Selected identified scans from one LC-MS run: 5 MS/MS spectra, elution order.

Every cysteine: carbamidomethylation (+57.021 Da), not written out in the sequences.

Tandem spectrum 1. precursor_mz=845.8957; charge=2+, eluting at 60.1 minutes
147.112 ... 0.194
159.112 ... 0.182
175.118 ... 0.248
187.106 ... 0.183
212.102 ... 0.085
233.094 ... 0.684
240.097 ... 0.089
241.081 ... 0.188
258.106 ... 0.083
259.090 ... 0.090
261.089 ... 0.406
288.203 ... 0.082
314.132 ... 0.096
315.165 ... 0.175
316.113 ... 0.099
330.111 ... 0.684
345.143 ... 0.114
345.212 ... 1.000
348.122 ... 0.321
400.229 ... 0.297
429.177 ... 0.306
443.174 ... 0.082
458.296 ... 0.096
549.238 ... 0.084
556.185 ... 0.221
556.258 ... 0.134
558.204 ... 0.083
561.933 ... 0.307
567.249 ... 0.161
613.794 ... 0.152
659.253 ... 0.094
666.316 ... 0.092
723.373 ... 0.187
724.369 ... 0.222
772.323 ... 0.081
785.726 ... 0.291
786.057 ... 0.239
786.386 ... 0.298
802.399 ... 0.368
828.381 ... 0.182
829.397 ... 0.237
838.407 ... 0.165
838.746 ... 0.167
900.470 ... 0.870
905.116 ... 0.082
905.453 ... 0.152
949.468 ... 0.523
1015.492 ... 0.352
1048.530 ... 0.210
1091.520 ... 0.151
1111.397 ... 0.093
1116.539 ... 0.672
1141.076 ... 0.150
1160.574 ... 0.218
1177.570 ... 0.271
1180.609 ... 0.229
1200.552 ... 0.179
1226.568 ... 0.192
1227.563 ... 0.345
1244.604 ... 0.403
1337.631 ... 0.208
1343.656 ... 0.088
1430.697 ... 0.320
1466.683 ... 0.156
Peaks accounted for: 147.112 y1, 314.132 internal TDP, 315.165 internal SVQ, 345.212 y3, 443.174 internal PTDE, 458.296 y4, 556.258 b5-H2O, 613.794 y11-H2O++, 772.323 b7-H2O, 786.386 y7-NH3, 900.470 y8, 1015.492 y9, 1116.539 y10, 1227.563 y11-NH3, 1244.604 y11, 1343.656 y12, 1430.697 y13
Suggested sequence: CVSVQTDPTDEIPTK with an M+1 precursor
Probability correct: 90%
Precursor neutral mass: 1689.777 Da (M+1 peak)

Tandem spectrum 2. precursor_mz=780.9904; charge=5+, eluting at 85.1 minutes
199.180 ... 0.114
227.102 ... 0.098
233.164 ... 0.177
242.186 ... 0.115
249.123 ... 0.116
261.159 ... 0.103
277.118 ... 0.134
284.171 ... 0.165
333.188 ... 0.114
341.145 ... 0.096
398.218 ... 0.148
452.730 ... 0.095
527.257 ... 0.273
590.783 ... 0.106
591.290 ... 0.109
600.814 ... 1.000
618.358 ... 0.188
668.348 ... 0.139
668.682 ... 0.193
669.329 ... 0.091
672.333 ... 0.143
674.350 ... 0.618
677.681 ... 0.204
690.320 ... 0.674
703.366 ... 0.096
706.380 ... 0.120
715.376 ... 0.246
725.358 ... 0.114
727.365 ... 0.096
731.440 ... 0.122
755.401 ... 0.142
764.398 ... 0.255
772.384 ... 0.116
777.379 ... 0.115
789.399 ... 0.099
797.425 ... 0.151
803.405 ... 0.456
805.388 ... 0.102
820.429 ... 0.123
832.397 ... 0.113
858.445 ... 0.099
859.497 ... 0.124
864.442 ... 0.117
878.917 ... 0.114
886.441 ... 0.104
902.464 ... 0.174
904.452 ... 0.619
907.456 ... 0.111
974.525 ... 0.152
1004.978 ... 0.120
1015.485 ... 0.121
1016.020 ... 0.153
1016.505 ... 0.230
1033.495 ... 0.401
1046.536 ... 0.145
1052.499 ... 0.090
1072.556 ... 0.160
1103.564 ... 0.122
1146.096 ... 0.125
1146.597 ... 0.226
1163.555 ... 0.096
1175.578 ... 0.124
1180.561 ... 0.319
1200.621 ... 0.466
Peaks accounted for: 227.102 internal PE, 233.164 a2, 242.186 internal LK, 249.123 internal EF-CO, 261.159 b2, 277.118 internal EF, 284.171 y2, 341.145 internal PEN, 398.218 b3, 452.730 y7++, 527.257 b4, 590.783 y9++, 591.290 y9++ iso1, 677.681 b17+++, 690.320 y5, 715.376 b18+++, 725.358 b12++, 764.398 b19+++, 777.379 p-NH3^5, 789.399 b13++, 797.425 b20+++, 803.405 y6, 805.388 y13++, 864.442 b22+++, 878.917 y14++, 886.441 y7-H2O, 902.464 b15++, 904.452 y7, 907.456 b23+++, 1015.485 y8-H2O, 1016.020 b17++, 1033.495 y8, 1072.556 b18++, 1146.096 b19++, 1146.597 b19++ iso1, 1180.561 y9
Suggested sequence: FLHENQLTHTDLKPENILFVNSEFETLYNEHK with an M+1 precursor
Probability correct: 90%
Precursor neutral mass: 3899.916 Da (M+1 peak)

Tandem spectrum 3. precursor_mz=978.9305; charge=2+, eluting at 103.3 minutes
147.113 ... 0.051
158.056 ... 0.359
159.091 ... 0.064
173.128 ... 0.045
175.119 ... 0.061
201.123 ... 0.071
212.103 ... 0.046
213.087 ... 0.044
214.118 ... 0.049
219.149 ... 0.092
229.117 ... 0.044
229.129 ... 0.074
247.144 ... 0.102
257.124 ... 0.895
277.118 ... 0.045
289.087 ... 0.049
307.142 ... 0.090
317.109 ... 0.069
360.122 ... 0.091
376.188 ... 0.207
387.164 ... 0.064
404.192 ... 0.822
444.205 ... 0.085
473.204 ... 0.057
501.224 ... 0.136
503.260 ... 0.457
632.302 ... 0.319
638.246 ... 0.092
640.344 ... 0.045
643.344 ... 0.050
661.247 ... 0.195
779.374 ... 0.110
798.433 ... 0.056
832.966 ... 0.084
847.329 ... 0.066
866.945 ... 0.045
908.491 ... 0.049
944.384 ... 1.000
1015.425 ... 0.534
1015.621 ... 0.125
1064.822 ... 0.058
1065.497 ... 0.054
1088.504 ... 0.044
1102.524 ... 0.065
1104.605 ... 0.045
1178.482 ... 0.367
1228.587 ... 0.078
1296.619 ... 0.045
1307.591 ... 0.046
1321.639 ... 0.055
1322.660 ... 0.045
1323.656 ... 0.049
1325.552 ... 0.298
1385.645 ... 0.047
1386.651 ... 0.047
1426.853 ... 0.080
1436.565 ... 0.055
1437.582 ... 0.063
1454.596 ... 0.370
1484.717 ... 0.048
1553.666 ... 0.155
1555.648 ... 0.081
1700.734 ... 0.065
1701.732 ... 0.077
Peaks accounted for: 147.113 y1, 158.056 b1, 159.091 immonium W, 201.123 internal VE-CO, 219.149 internal VF-CO, 229.117 internal VE, 229.129 a2, 247.144 internal VF, 257.124 b2, 277.118 internal EF, 307.142 y2, 376.188 internal FVE, 387.164 b3-NH3, 404.192 b3, 444.205 y3, 501.224 y4, 503.260 b4, 632.302 b5, 638.246 internal PWCGH, 661.247 y5, 779.374 b6, 847.329 y6, 944.384 y7, 1015.425 y8, 1178.482 y9, 1325.552 y10, 1437.582 y11-NH3, 1454.596 y11, 1553.666 y12, 1700.734 y13, 1701.732 y13 iso1
Suggested sequence: [Carbamyl]-NVFVEFYAPWCGHCK
Probability correct: 99%
Error: +0.9 ppm | Precursor neutral mass: 1955.846 Da

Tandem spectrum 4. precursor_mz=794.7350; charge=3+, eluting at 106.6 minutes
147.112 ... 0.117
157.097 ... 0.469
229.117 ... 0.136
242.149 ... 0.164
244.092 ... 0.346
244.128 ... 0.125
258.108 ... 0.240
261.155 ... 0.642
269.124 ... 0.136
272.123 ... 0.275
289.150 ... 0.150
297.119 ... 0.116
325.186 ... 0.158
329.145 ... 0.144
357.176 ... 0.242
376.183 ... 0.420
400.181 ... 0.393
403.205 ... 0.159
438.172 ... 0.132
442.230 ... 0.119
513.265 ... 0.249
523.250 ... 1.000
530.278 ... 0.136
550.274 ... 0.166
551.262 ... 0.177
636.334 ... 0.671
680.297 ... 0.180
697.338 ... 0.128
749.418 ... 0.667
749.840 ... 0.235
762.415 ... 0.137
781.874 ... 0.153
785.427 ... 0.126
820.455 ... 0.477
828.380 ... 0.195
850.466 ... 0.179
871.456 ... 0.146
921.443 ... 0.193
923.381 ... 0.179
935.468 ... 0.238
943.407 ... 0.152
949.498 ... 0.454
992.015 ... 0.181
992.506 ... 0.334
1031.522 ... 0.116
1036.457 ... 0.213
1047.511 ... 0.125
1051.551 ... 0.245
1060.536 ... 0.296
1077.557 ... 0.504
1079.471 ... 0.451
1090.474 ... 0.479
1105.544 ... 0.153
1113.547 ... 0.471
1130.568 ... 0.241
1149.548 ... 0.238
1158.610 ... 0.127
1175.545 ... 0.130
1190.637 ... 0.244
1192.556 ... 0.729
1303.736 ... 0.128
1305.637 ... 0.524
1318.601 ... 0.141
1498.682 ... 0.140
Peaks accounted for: 147.112 y1, 157.097 b1, 242.149 internal QL, 244.092 internal DQ, 244.128 a2, 258.108 internal QE, 261.155 y2, 272.123 b2, 329.145 internal QEA, 357.176 internal DQL, 376.183 y3, 400.181 b3, 438.172 internal GDHQ, 442.230 internal IQEA, 513.265 b4, 523.250 y4, 530.278 y9-H2O++, 636.334 y5, 749.418 y6, 781.874 b13++, 820.455 y7, 935.468 y16++, 949.498 y8, 992.015 y17++, 1060.536 y9-NH3, 1077.557 y9, 1079.471 b9, 1113.547 y19++, 1190.637 y10, 1192.556 b10, 1305.637 b11
Suggested sequence: [Carbamyl]-IDQLEGDHQLIQEALIFDNK
Probability correct: 99%
Error: -1.3 ppm | Precursor neutral mass: 2381.183 Da

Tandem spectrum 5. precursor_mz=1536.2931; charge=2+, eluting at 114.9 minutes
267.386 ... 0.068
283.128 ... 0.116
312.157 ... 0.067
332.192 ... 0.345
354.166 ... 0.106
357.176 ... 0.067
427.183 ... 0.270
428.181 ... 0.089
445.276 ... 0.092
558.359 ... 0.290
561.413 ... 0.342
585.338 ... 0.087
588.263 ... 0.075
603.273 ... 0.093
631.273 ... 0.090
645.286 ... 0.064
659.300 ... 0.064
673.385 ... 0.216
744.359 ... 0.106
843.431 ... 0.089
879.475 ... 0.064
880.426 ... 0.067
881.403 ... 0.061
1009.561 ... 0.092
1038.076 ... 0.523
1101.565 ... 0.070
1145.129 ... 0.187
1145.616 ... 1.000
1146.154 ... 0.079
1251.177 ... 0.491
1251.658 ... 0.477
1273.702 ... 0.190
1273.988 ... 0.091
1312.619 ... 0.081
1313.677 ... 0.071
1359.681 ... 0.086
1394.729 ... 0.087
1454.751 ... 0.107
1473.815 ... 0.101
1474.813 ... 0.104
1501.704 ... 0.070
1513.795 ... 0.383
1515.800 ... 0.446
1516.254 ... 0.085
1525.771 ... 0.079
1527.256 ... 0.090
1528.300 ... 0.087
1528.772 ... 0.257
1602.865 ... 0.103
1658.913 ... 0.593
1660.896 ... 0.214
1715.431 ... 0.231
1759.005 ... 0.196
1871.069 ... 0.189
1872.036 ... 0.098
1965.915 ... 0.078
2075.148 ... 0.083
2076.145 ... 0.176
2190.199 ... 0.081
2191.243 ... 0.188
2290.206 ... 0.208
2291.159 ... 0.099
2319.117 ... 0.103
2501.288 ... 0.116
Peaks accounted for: 312.157 internal PDV, 332.192 y3, 427.183 internal PDVD, 445.276 y4, 558.359 y5, 588.263 internal PEFVD, 631.273 internal PDVDGF, 673.385 y6, 1009.561 y19++, 1038.076 y20++, 1145.129 y22++, 1145.616 y10, 1251.177 y24++, 1273.702 y11, 1454.751 b28-NH3++, 1473.815 y13, 1474.813 y13 iso1, 1658.913 y16, 1871.069 y18, 2075.148 y20, 2076.145 y20 iso1, 2190.199 y21, 2501.288 y24
Suggested sequence: [Acetyl]-ELASQPDVDGFLVGGASLKPEFVDIINAK
Probability correct: 99%
Error: -4.8 ppm | Precursor neutral mass: 3070.572 Da

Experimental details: organism=Homo sapiens. Sample conditions: strain: NB4; material: cells; medium: RPMI-1640; method: label-free nanoLC-MS/MS, Q Exactive, Top10 HCD. Peptides were produced with trypsin as the protease. How were the ions fragmented? By HCD.